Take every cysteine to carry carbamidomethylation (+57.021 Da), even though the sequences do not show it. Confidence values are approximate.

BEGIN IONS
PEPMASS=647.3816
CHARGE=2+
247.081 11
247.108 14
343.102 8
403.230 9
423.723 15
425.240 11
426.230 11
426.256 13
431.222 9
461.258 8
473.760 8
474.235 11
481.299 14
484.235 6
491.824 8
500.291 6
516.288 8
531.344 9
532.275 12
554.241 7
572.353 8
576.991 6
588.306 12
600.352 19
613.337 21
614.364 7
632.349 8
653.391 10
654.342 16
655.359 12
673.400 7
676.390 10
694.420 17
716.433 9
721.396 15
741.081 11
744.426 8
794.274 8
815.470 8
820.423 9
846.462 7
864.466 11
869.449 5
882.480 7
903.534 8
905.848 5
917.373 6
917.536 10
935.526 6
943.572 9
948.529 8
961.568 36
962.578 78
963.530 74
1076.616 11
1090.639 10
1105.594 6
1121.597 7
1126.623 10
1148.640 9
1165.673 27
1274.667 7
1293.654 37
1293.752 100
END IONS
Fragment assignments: 963.53 [b9], 961.57 [y9], 1165.67 [y11], 600.35 [b6], 694.42 [y6], 423.72 [b8-H2O++], 481.30 [y9++], 532.28 [internal-PGIYT], 1076.62 [b10], 864.47 [b8], 676.39 [y6-H2O], 1090.64 [y10-H2O], 1148.64 [y11-NH3], 531.34 [y5], 943.57 [y9-H2O], 473.76 [b9-NH3++], 846.46 [b8-H2O]
Shortlist: {"KGFPGIYTVLAK": "99%"}
Theoretical neutral mass: 1292.7493 Da; Mass error: -0.5 ppm; Intensity explained: 32%; Backbone bonds with an ion: 7 of 11; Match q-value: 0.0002; Protein: Serine protease 55 (Prss55, Q14BX2); Protein's organism: Mus musculus; Neutral mass: 1292.749 Da; Order not shown by the fragments: G2-F3, P4-I6, A11-K12

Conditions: Organism of origin: Mus musculus. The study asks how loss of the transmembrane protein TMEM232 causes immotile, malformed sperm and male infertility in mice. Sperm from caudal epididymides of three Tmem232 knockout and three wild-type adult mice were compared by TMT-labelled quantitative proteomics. Experimental condition: material: sperm from caudal epididymis; time: 8 weeks old; multiplexed genotypes: Tmem232 knockout and wild type. For digestion, trypsin was used. Instrument | timsTOF Pro. Where isotope peaks gave a fragment's charge, it was converted to its singly charged m/z.